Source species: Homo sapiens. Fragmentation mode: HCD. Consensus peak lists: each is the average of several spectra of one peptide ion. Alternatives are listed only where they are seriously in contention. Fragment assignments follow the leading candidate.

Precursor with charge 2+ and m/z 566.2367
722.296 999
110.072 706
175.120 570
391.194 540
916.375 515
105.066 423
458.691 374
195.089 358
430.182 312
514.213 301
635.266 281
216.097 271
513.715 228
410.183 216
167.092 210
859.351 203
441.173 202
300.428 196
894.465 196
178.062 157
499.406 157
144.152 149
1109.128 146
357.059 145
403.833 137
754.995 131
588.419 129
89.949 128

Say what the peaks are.
y1 +R 175.12, y3 +SE 391.19, y5 +ED 635.27, y6 +S 722.30, y7 +H 859.35, y7^2 430.18, y8 +G 916.38, y8^2 458.69, b2 +SQ 216.10, b4 +GH 410.18, y9-H2O^2 513.72, y9-NH3^2 514.21, int. GH-CO 167.09, int. GH 195.09, immonium H 110.07

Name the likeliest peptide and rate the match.
SQGHSEDSER
Match confidence: confident